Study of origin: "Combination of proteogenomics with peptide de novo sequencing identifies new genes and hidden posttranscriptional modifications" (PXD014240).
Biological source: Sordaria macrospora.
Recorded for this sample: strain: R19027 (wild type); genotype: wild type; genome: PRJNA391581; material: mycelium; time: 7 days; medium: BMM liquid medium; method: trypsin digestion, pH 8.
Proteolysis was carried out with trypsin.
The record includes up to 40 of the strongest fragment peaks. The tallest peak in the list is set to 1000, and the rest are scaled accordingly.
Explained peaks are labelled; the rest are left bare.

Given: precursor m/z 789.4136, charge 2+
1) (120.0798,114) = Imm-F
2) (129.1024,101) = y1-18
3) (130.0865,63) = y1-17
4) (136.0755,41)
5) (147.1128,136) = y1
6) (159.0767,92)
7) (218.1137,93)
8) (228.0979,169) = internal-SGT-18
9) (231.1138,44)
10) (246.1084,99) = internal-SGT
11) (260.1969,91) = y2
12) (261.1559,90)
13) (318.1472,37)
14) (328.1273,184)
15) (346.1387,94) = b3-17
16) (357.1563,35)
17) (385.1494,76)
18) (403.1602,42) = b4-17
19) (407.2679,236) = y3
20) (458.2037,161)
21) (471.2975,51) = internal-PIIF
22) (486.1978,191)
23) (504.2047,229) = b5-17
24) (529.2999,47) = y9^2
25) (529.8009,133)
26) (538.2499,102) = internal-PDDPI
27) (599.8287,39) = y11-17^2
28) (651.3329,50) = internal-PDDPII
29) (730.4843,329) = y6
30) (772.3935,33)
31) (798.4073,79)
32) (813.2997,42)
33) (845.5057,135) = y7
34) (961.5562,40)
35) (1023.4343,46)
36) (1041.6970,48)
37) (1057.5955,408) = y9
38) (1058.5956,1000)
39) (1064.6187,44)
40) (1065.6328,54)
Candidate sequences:
- QFSGTPDDPIIFLK, very likely, 90%
Precursor mass error: -0.7 ppm | Bond coverage: 6 of 13 | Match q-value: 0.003 | From protein: Glutaminase A (SMACR_02525, A0A8S8ZQD4) | Precursor neutral mass: 1576.813 Da | Residues the ladder does not order: Q1-T5, P6-D7, P9-I11